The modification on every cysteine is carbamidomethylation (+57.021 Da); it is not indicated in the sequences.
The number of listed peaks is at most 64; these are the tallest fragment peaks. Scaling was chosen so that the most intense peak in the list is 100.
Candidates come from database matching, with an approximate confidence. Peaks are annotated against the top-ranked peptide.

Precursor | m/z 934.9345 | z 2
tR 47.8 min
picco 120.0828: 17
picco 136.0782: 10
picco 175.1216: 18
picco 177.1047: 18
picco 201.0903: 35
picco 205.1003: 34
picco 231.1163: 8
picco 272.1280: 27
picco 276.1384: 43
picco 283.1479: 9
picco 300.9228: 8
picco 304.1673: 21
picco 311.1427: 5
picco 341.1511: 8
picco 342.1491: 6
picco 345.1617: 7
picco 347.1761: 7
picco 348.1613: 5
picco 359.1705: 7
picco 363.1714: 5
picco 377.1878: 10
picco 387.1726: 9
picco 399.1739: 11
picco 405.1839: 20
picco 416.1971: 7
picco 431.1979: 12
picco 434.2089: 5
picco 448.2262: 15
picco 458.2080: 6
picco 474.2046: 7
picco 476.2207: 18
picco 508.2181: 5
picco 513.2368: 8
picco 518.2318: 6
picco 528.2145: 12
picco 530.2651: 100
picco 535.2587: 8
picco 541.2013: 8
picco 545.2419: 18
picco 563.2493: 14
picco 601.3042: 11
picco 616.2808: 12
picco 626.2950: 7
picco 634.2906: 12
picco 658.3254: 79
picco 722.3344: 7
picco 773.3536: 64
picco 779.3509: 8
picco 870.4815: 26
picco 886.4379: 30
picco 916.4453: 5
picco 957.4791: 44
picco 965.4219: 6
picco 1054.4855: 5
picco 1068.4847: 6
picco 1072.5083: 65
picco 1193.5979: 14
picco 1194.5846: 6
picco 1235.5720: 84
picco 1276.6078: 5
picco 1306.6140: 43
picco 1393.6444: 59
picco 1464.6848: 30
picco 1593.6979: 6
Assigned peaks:
* 175.1216 = y1
* 304.1673 = y2
* 530.2651 = y4
* 601.3042 = y5
* 658.3254 = y6
* 773.3536 = y7
* 886.4379 = y8
* 957.4791 = y9
* 1072.5083 = y10
* 1235.5720 = y11
* 1306.6140 = y12
* 1393.6444 = y13
* 1464.6848 = y14
* 205.1003 = b2
* 276.1384 = b3
* 405.1839 = b4
* 476.2207 = b5
* 563.2493 = b6
* 634.2906 = b7
* 513.2368 = y4-NH3
* 387.1726 = b4-H2O
* 458.2080 = b5-H2O
* 545.2419 = b6-H2O
* 616.2808 = b7-H2O
* 779.3509 = b8-H2O
* 965.4219 = b10-H2O
* 177.1047 = a2
* 377.1878 = a4
* 448.2262 = a5
* 535.2587 = a6
* 201.0903 = int AE
* 272.1280 = int AEA
* 341.1511 = int DGAP
* 348.1613 = int FAE
* 120.0828 = imm F
* 136.0782 = imm Y
Proposed peptide: GFAEASAYDAIDGAPEER
Conf.: firm, 99%
Elemental formula: C80H117N21O31
Precursor mass error: +17.1 ppm
Cleavages seen: 15 of 17
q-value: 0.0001
Species: Brochothrix thermosphacta
Observed mass: 1867.854 Da
Residues the ladder does not order: G1-F2, P15-E16

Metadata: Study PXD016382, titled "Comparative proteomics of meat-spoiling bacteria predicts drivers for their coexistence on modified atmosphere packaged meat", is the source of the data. Sample conditions: material: bacterial cells; medium: meat simulation medium; time: exponential growth phase. Proteolysis: trypsin. How were the spectra acquired? On Q Exactive HF-X, using HCD.